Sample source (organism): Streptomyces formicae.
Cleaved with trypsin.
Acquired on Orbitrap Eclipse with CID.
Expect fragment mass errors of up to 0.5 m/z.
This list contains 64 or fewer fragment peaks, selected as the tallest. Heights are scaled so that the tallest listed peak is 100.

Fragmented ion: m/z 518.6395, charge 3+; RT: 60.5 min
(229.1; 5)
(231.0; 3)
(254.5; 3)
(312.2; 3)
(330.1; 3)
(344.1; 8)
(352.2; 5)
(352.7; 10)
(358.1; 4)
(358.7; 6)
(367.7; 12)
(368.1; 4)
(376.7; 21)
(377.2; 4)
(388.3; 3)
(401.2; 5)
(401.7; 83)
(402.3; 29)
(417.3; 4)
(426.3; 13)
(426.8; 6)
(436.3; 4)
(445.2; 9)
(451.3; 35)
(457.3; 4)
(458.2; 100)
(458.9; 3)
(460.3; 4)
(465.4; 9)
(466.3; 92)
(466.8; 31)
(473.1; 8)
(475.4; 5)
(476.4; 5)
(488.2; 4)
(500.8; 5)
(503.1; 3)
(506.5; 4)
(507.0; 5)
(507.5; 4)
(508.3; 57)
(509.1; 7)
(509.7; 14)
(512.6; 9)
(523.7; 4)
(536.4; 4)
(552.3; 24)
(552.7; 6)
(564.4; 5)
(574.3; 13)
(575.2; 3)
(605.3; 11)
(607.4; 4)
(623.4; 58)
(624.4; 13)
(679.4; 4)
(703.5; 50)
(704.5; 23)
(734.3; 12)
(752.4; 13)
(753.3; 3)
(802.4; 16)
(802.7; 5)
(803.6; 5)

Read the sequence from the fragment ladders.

From precursor m/z 518.6395 and charge 3+, the neutral mass comes to 1552.897 Da.

The y ladder begins at 19.018 (water plus a proton) and is read from the C-terminus:
y1 451.3: +432.3 = K(+304.21)
y2 508.3: +57.0 = G
y3 623.4: +115.1 = D
y4 752.4: +129.0 = E
Gap from the last y ion to MH+: 801.5 = an unassigned stretch

Stepping through the b ions from the N-terminus, beginning from a proton (1.007):
b2 475.4: +474.4 = tentatively A + V, or G + L/I, after taking off the terminal +304.21, order unknown
b3 574.3: +98.9 = V
b4 703.5: +129.2 = E
b5 802.4: +98.9 = V

These singly charged ions give only part of the sequence: <gap 474.4>VEVEDGK[TMTpro].

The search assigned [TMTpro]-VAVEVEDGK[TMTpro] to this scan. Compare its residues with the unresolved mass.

[TMTpro]-VA weighs 474.313, for the gap of 474.4.
The whole peptide comes to 1552.896 Da, against 1552.897 measured.

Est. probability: 99%
Peak annotations:
352.7  b4²⁺
367.7  y4-H2O²⁺
376.7  y4²⁺
401.7  b5²⁺
426.3  y5²⁺
451.3  y1
466.3  b6²⁺
475.4  b2
508.3  y2
509.1  y2 isotope
512.6  prec-H2O³⁺
552.3  b8²⁺
574.3  b3
575.2  b3 isotope
605.3  y3-H2O
623.4  y3
624.4  y3 isotope
703.5  b4
704.5  b4 isotope
752.4  y4
753.3  y4 isotope
802.4  b5